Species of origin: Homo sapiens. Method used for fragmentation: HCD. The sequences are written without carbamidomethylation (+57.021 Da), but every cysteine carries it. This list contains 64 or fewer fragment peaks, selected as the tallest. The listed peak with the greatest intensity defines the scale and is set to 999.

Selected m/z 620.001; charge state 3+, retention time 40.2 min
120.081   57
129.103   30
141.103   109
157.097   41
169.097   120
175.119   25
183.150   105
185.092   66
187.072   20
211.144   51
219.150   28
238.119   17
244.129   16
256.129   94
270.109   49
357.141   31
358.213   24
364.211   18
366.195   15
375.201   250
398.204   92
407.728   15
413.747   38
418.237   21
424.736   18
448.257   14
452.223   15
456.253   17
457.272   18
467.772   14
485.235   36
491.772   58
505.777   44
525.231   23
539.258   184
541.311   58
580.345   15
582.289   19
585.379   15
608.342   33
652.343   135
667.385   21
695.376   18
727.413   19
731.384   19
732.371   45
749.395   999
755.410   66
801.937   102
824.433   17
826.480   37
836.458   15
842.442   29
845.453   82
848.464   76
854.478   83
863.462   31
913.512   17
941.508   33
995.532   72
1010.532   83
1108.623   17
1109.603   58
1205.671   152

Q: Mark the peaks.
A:
175.119 → y1 +R
452.223 → y3 +NY
539.258 → y4 +S
652.343 → y5 +L
749.395 → y6 +P
375.201 → y6++
848.464 → y7 +V
424.736 → y7++
995.532 → y8 +F
1108.623 → y9 +I
1205.671 → y10 +P
667.385 → y11++ +K
801.937 → y14++ +PGD
845.453 → y15++ +S
169.097 → b2 +AP
256.129 → b3 +S
525.231 → b6 +PGD
863.462 → b9 +KPI
1010.532 → b10 +F
1109.603 → b11 +V
842.442 → b16++
731.384 → y6-H2O
366.195 → y6-H2O++
238.119 → b3-H2O
732.371 → b8-H2O
695.376 → b14-NH3++
141.103 → a2
157.097 → internal PS-CO
183.150 → internal PI-CO
185.092 → internal PS
211.144 → internal PI
244.129 → internal DK
270.109 → internal PGD
357.141 → internal SPGD
358.213 → internal PIF
398.204 → internal PGDK
582.289 → internal PSPGDK
608.342 → internal PGDKPI
120.081 → imm(F)

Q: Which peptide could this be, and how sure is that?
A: APSPGDKPIFVPLSNYR
Reliability: secure, 99%